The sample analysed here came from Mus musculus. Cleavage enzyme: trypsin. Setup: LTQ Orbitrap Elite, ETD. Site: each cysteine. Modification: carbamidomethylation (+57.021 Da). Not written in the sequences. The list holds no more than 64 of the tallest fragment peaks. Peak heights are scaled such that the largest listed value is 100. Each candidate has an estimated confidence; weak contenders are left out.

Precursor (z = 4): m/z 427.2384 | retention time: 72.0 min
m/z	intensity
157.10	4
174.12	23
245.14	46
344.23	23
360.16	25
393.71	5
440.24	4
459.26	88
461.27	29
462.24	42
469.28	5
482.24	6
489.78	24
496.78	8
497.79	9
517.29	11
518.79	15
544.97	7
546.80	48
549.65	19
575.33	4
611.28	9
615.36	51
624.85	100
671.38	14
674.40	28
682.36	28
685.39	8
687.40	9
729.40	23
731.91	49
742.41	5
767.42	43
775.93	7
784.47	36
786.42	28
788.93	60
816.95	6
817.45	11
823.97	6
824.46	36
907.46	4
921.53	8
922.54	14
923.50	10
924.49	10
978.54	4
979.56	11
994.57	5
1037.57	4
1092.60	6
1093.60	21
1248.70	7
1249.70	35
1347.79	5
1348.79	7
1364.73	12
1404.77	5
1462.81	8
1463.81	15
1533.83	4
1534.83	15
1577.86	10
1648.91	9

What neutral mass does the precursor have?
1704.924 Da, calculated as (m/z − 1.00728) × 4.

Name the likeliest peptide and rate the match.
GVAVDRNGHIIVVDNK
Posterior probability: 99%
Not ruled out: none

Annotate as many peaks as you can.
174.12 c2+; 245.14 z2+; 344.23 c4+; 360.16 z3+; 393.71 c8++; 459.26 c5+; 461.27 z8++; 462.24 c9++; 489.78 z9++; 518.79 c10++; 544.97 z15+++; 546.80 z10++; 575.33 c11++; 615.36 c6+; 671.38 z6+; 674.40 c13++; 682.36 z12++; 687.40 y6+; 729.40 c7+; 731.91 c14++; 767.42 z14++; 784.47 z7+; 786.42 c8+; 788.93 c15++; 816.95 z15++; 817.45 z15++ isotope; 921.53 z8+; 922.54 z8+H+; 978.54 z9+; 979.56 z9+H+; 994.57 y9+; 1092.60 z10+; 1093.60 z10+H+; 1249.70 z11+H+; 1347.79 c13+; 1348.79 c13+ isotope; 1364.73 z12+H+; 1462.81 c14+; 1533.83 z14+; 1534.83 z14+H+; 1648.91 y15+

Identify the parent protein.
Tripartite motif-containing protein 3 (Trim3, Q9R1R2), residues 580 to 595.